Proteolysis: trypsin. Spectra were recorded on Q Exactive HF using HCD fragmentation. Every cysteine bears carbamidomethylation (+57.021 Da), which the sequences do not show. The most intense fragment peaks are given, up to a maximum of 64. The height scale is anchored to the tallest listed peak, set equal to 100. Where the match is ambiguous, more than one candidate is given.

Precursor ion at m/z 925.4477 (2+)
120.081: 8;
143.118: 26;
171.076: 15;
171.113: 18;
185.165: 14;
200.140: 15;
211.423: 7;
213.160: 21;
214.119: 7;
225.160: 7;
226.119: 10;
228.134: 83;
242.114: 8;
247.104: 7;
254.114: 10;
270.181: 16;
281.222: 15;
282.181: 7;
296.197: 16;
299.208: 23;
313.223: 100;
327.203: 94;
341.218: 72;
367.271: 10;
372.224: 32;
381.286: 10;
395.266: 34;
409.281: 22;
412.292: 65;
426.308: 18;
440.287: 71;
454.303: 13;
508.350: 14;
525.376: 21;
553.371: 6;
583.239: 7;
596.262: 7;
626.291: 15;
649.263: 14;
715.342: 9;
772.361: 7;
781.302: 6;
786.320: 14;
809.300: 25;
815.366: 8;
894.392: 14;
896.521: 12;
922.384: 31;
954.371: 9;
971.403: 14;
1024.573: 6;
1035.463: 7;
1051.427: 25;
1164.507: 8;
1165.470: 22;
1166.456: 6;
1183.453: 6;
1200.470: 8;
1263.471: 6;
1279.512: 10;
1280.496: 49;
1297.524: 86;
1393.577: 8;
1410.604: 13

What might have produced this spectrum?
- LGGIVLPNDGQCHLENN (99%)

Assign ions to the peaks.
| m/z | ion |
|---|---|
| 143.118 | a2 |
| 171.113 | b2 |
| 200.140 | a3 |
| 228.134 | b3 |
| 247.104 | y2 |
| 270.181 | int GIV |
| 313.223 | a4 |
| 327.203 | int GGIV |
| 341.218 | b4 |
| 412.292 | a5 |
| 440.287 | b5 |
| 525.376 | a6 |
| 553.371 | b6 |
| 626.291 | y5 |
| 649.263 | y11++ |
| 786.320 | y6 |
| 954.371 | y8-NH3 |
| 971.403 | y8 |
| 1183.453 | y10-NH3 |
| 1200.470 | y10 |
| 1279.512 | y11-H2O |
| 1280.496 | y11-NH3 |
| 1297.524 | y11 |
| 1393.577 | y12-NH3 |
| 1410.604 | y12 |

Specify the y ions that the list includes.
y2, y5, y6, y8, y10, y11 and y12.